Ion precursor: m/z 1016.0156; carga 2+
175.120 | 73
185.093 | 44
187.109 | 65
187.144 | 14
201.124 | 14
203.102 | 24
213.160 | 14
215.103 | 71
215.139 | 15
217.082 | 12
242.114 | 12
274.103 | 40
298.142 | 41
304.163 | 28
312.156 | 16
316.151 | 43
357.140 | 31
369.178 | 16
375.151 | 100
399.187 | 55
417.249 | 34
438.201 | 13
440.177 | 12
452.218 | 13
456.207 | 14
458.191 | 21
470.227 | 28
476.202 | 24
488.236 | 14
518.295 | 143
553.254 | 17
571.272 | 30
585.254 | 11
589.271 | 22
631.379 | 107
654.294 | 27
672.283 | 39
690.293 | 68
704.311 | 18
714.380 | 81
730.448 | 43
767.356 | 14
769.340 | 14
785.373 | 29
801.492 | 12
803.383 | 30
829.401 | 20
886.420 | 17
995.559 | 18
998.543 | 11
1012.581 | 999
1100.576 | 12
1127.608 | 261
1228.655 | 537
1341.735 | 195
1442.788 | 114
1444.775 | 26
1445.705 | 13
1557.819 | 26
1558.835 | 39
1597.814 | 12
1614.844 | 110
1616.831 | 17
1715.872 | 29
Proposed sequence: DVTTGDTLTDPNAVITLER (confidence 99%)
Modified residues: none
Calculated monoisotopic mass: 2030.0168 Da
Precursor mass error: -0.1 ppm
Backbone bonds with an ion: 16 of 18
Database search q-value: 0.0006
Order taken from the database: D1-V2, P11-N12
Ion assignments:
- 1012.58: y9
- 1228.66: y11
- 1127.61: y10
- 1341.74: y12
- 518.30: y4
- 1442.79: y13
- 1614.84: y15
- 631.38: y5
- 375.15: TTGD internal
- 175.12: y1
- 215.10: b2
- 690.29: b7
- 187.11: a2
- 399.19: b4-H2O
- 185.09: TT-H2O internal
- 730.45: y6
- 316.15: b3
- 298.14: b3-H2O
- 274.10: TGD internal
- 1558.84: y14 13C
- 672.28: b7-H2O
- 417.25: y3
- 803.38: b8
- 1715.87: y16
- 785.37: b8-H2O
- 304.16: y2
- 1557.82: y14
- 203.10: TT internal
- 995.56: y9-NH3
- 886.42: b9-H2O
- 215.14: TL internal
- 187.14: TL-CO internal
- 201.12: VT internal
- 456.21: b5-H2O
- 213.16: VI internal
- 801.49: y7
- 217.08: DT internal
- 1597.81: y15-NH3

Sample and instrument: Biological source: Enterobacter cloacae. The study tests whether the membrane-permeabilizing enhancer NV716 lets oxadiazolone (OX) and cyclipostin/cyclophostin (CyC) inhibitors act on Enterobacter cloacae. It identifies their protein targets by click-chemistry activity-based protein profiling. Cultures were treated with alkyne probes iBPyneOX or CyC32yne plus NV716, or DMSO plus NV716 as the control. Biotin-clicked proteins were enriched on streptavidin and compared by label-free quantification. Recorded for this sample: strain: ATCC 23355; material: cell lysate; extract: streptavidin enrichment of click-labelled proteins. Protein cleavage by trypsin. The instrument was Q Exactive Plus. Fragment m/z values are singly charged equivalents where a charge could be assigned, and as recorded otherwise.